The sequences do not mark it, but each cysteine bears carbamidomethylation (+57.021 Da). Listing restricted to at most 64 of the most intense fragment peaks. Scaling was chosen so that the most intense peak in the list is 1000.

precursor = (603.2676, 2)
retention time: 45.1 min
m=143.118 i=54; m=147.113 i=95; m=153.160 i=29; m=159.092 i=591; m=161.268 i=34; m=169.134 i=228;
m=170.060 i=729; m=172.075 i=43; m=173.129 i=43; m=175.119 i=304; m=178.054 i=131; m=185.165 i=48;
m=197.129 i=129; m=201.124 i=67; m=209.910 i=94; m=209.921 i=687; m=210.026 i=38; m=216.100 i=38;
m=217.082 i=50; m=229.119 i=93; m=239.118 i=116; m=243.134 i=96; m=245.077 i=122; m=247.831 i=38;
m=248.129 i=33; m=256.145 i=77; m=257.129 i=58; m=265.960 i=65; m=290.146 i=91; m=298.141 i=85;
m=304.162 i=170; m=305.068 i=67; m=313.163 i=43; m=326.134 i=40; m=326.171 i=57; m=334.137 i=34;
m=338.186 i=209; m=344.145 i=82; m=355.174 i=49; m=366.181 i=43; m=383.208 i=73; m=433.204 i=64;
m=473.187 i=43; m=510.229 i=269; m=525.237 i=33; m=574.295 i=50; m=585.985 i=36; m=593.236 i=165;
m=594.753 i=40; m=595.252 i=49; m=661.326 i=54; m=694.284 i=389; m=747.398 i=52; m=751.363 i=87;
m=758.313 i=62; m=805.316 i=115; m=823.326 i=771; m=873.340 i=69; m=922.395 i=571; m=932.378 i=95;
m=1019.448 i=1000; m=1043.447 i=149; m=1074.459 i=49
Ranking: {"WPVETCEER": "near certain"}
Formula: C51H76N14O18S; Theoretical neutral mass: 1204.5183 Da; Bonds covered: 8 of 8; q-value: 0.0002; Taxon: Mus musculus; Neutral mass: 1204.521 Da; Residues the ladder does not order: none
Peaks accounted for:
m=143.118 i=54 ?; m=147.113 i=95 ?; m=153.160 i=29 ?; m=159.092 i=591 immonium W; m=161.268 i=34 ?; m=169.134 i=228 int(PV-CO);
m=170.060 i=729 ?; m=172.075 i=43 ?; m=173.129 i=43 ?; m=175.119 i=304 y1; m=178.054 i=131 ?; m=185.165 i=48 ?;
m=197.129 i=129 int(PV); m=201.124 i=67 int(VE-CO); m=209.910 i=94 ?; m=209.921 i=687 ?; m=210.026 i=38 ?; m=216.100 i=38 ?;
m=217.082 i=50 ?; m=229.119 i=93 int(VE); m=239.118 i=116 ?; m=243.134 i=96 ?; m=245.077 i=122 ?; m=247.831 i=38 ?;
m=248.129 i=33 ?; m=256.145 i=77 a2; m=257.129 i=58 ?; m=265.960 i=65 ?; m=290.146 i=91 ?; m=298.141 i=85 ?;
m=304.162 i=170 y2; m=305.068 i=67 ?; m=313.163 i=43 ?; m=326.134 i=40 ?; m=326.171 i=57 int(PVE); m=334.137 i=34 ?;
m=338.186 i=209 ?; m=344.145 i=82 ?; m=355.174 i=49 ?; m=366.181 i=43 ?; m=383.208 i=73 b3; m=433.204 i=64 y3;
m=473.187 i=43 ?; m=510.229 i=269 y8++; m=525.237 i=33 ?; m=574.295 i=50 ?; m=585.985 i=36 ?; m=593.236 i=165 y4;
m=594.753 i=40 parent-NH3++; m=595.252 i=49 parent-NH3++ 13C; m=661.326 i=54 ?; m=694.284 i=389 y5; m=747.398 i=52 ?; m=751.363 i=87 ?;
m=758.313 i=62 ?; m=805.316 i=115 y6-H2O; m=823.326 i=771 y6; m=873.340 i=69 ?; m=922.395 i=571 y7; m=932.378 i=95 ?;
m=1019.448 i=1000 y8; m=1043.447 i=149 ?; m=1074.459 i=49 ?

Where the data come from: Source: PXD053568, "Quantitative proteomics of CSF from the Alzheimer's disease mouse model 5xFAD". Material from Mus musculus was analysed. The sample: material: cerebrospinal fluid. Digested with trypsin. Instrument and fragmentation method: Q Exactive HF, HCD.